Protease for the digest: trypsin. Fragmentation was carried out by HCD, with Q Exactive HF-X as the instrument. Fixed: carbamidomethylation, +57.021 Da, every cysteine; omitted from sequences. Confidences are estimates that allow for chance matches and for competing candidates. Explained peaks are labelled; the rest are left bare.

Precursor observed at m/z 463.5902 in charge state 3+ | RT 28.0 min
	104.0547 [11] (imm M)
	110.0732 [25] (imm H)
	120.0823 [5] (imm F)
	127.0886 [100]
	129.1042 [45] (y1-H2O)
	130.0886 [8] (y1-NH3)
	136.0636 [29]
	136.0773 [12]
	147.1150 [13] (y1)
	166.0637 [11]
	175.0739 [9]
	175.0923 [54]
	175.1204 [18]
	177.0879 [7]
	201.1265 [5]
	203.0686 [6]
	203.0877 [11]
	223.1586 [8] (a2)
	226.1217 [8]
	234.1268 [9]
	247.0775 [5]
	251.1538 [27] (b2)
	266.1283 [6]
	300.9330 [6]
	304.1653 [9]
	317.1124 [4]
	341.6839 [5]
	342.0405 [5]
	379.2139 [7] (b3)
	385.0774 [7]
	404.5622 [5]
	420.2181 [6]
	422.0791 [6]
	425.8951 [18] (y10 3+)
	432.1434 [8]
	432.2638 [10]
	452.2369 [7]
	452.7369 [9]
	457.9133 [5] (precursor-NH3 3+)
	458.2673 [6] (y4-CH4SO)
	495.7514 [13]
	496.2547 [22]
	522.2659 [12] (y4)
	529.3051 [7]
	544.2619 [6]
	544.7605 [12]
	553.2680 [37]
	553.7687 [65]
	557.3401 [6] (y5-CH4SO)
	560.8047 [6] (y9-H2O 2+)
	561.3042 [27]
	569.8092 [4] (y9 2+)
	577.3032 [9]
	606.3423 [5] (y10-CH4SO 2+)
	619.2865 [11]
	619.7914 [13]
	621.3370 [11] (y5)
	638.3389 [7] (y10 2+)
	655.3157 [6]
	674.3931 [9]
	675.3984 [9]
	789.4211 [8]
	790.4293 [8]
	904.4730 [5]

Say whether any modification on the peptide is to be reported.
Yes, the peptide is modified: oxidation on M9.

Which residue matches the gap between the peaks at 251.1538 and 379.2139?
A difference of 128.0601 is observed; it matches glutamine (Q), residue mass 128.0586.

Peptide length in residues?
Residues: 11.

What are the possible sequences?
LHQFNKVEM[Oxidation]VK 99%